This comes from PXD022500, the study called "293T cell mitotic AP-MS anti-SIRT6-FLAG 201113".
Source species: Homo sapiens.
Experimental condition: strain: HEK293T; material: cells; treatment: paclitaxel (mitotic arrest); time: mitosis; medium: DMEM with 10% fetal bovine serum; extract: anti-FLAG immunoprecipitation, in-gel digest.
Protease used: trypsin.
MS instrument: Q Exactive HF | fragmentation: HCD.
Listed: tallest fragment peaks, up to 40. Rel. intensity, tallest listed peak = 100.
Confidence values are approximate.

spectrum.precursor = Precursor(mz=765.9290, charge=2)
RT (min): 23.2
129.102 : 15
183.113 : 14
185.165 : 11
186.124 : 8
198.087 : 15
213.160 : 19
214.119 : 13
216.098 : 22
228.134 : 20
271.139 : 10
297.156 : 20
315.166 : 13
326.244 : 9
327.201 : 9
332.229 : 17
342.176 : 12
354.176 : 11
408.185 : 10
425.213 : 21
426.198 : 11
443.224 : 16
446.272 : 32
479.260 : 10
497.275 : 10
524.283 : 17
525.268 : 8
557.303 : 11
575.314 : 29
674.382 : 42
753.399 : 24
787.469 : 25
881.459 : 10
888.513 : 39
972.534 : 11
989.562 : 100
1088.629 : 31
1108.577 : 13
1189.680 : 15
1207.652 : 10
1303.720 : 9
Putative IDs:
  AGVNTVTTLVENK[+57.0215]K 70%
Peak labels:
  129.102 y1-H2O
  185.165 int(LV-CO)
  186.124 int(VN-CO)
  198.087 int(NT-H2O)
  213.160 int(LV)
  214.119 int(VN)
  216.098 int(NT)
  228.134 b3
  271.139 int(GVN)
  297.156 int(VNT-H2O)
  315.166 int(VNT)
  332.229 y2
  342.176 b4
  425.213 b5-H2O
  426.198 b5-NH3
  443.224 b5
  446.272 y3
  524.283 b6-H2O
  525.268 b6-NH3
  557.303 y4-H2O
  575.314 y4
  674.382 y5
  787.469 y6
  888.513 y7
  972.534 y8-NH3
  989.562 y8
  1088.629 y9
  1189.680 y10
  1303.720 y11